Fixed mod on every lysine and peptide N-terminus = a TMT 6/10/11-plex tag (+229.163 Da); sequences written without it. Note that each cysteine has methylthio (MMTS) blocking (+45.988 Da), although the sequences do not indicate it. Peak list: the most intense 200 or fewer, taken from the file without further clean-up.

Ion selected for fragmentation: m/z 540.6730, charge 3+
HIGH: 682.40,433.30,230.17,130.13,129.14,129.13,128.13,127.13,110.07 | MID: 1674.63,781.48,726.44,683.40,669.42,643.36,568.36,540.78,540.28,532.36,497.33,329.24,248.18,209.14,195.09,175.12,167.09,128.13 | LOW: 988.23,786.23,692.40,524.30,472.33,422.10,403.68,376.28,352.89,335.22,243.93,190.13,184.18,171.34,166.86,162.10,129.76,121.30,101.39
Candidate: VPAANVLGHVGK (0.99)
Modified residues: only the fixed ones | Formula: C68[13C]8H128N18[15N]2O18 | Intensity explained: 75% | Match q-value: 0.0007 | Protein match: Isovaleryl-CoA dehydrogenase, mitochondrial (IVD, G1SW97) | Residues: 262-273 | Neutral mass: 1618.997 Da | Cleavage: one end was not made by the enzyme | Order taken from the database: P2-A3
Labelled peaks: 376.28 y1, 433.30 y2, 532.36 y3, 669.42 y4, 335.22 y4 2+, 726.44 y5, 329.24 b1, 497.33 b3, 568.36 b4, 682.40 b5, 781.48 b6, 167.09 internal GH-CO, 195.09 internal GH, 110.07 imm(H), 230.17 intact tag, 127.13 tag reporter, 128.13 tag reporter, 128.13 tag reporter, 129.13 tag reporter, 129.14 tag reporter, 130.13 tag reporter, 683.40 b5 iso1

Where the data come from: The sample was prepared from Oryctolagus cuniculus. The sample: strain: New Zealand White; material: left ventricular myocardium; tmt channels: daunorubicin-treated and saline control, 3 animals each. The digestion used trypsin. For these measurements the instrument was Q Exactive and fragmentation was done by HCD.